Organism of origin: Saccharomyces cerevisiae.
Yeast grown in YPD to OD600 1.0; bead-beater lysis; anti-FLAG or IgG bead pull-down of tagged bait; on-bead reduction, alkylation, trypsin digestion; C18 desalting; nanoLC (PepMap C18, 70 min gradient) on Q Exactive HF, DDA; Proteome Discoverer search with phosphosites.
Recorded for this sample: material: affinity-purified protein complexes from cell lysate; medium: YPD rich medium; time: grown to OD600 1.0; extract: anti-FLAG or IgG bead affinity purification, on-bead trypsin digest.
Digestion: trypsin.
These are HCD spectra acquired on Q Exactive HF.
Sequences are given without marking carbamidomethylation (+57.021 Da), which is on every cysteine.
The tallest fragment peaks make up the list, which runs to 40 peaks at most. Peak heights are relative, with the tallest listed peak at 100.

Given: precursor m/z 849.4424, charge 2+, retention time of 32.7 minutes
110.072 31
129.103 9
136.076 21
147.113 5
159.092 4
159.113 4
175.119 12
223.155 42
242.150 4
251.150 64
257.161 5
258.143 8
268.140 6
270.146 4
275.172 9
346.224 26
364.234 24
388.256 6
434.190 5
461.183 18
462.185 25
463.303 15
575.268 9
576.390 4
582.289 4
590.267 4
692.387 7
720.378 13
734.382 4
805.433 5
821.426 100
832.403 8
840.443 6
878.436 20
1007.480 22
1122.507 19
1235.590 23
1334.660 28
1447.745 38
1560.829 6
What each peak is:
| m/z | ion |
|---|---|
| 175.119 | y1+ +R |
| 878.436 | y7+ |
| 1007.480 | y8+ +E |
| 1122.507 | y9+ +D |
| 1235.590 | y10+ +L |
| 1334.660 | y11+ +V |
| 1447.745 | y12+ +L |
| 1560.829 | y13+ +L |
| 251.150 | b2+ +HL |
| 364.234 | b3+ +L |
| 463.303 | b4+ +V |
| 576.390 | b5+ +L |
| 346.224 | b3-H2O+ |
| 223.155 | a2+ |
| 840.443 | parent-H2O++ |
| 110.072 | immonium H |
| 136.076 | immonium Y |
Call: HLLVLDEPTNYLDR, 50%; alternatively HLIVLDEPTNYLDR, 50%
The I/L forms fit the peaks equally well.
Precursor neutral mass: 1696.870 Da